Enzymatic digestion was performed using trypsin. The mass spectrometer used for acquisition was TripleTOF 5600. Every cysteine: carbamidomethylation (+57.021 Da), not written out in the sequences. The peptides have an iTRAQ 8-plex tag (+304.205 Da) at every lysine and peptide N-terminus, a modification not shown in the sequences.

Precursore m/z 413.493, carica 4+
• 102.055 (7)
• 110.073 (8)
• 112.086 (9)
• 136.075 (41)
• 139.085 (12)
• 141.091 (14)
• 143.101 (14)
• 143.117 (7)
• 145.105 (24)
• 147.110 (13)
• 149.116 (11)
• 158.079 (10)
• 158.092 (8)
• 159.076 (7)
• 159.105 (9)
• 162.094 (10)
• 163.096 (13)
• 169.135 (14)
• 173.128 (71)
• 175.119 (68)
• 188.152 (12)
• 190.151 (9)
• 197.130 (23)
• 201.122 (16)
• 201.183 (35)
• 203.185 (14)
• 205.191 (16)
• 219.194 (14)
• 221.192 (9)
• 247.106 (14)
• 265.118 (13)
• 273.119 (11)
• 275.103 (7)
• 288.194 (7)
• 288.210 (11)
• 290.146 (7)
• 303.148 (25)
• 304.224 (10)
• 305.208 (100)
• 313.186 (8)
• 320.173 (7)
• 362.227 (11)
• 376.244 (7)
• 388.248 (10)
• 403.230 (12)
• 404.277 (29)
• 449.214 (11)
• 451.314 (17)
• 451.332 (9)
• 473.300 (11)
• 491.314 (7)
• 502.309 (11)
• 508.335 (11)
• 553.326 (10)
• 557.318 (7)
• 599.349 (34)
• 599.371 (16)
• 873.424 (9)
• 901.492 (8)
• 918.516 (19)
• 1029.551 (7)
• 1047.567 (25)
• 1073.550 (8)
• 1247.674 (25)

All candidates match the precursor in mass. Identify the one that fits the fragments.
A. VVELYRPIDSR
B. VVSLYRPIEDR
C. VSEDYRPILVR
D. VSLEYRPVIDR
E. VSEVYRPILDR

Selected: D, VSLEYRPVIDR.

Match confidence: 99%
Ions assigned: y1 = 175.12, y2 = 290.15, y3 = 403.23, y5 = 599.35, y7 = 918.52, y8 = 1047.57, y10 = 1247.67, b1 = 404.28, b2 = 491.31, y1-NH3 = 158.09, y2-NH3 = 273.12, y7-NH3 = 901.49, y8-H2O = 1029.55, b2-H2O = 473.30, internal EYR = 449.21, E immonium = 102.06, R-NH3 immonium = 112.09, Y immonium = 136.08